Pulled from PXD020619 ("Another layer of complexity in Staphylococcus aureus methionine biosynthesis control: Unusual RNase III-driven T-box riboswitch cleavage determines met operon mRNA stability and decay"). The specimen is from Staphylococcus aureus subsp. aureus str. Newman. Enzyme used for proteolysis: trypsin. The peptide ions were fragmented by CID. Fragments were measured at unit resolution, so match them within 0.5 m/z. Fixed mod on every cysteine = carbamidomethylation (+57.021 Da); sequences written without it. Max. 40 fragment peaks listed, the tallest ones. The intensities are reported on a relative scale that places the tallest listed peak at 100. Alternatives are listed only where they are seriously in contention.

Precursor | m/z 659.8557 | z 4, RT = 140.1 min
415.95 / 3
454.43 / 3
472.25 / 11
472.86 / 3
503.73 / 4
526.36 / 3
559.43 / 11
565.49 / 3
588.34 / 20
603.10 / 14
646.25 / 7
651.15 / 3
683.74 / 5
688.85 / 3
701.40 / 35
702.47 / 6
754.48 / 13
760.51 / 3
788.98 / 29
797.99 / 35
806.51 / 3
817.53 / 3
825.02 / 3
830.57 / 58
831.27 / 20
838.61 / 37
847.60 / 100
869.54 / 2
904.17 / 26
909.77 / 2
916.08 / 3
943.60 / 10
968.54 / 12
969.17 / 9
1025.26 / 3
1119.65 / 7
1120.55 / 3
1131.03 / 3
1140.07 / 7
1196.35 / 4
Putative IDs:
- ANHEQIIEAIKEMSVLELNDLVK - 99%
Formula: C115H194N30O38S
Calculated monoisotopic mass: 2635.3891 Da
Intensity explained: 85%
Bonds covered: 11 of 22
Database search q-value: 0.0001
Residues the ladder does not order: A1-I7, E8-I10, K11-E12, N19-L21
Ion assignments:
472.25 y8 2+
588.34 y5
603.10 b16 3+
688.85 b12 2+
701.40 y6
702.47 y6 M+1
754.48 b13 2+
788.98 b14-H2O 2+
797.99 b14 2+
806.51 b7
830.57 y7
831.27 b22 3+
838.61 b15-H2O 2+
847.60 b15 2+
904.17 b16 2+
916.08 y16 2+
943.60 y8
968.54 b17 2+
1025.26 b18 2+
1119.65 b10
1120.55 b10 M+1
1196.35 b21 2+